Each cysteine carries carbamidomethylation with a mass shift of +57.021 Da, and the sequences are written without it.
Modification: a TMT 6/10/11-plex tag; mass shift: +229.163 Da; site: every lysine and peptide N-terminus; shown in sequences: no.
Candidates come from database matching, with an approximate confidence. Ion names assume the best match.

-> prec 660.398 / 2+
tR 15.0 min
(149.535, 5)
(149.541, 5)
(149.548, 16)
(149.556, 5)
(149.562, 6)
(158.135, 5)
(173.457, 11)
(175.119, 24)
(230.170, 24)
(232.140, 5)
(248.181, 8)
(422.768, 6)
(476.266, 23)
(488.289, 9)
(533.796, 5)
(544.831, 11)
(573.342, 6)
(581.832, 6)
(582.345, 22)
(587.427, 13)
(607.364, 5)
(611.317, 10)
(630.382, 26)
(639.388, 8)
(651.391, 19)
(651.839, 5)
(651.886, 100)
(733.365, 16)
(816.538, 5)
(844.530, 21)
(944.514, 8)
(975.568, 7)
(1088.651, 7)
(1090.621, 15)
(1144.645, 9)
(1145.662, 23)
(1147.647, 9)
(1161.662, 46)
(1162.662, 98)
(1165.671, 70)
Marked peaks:
175.119: y1
232.140: y2
476.266: y4
733.365: y7
587.427: b1
844.530: b4
422.768: b4^2
975.568: b5
488.289: b5^2
1088.651: b6
544.831: b6^2
573.342: b7^2
816.538: a4
651.391: prec-18^2
651.886: prec-17^2
230.170: cleaved tag
Proposed peptide: KAGEMLGR 99%
Matched intensity: 41%
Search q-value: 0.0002
Protein: N-acetyl-D-glucosamine kinase (NAGK, Q9UJ70)
Neutral mass: 1318.781 Da
Residues whose order the peaks leave open: A2-E4

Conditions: Organism: Homo sapiens. Conditions of this sample: material: sperm from semen; clinical group: normal. The peptides come from proteins digested with trypsin. The peptide ions were fragmented by HCD; the mass spectrometer was Orbitrap Fusion.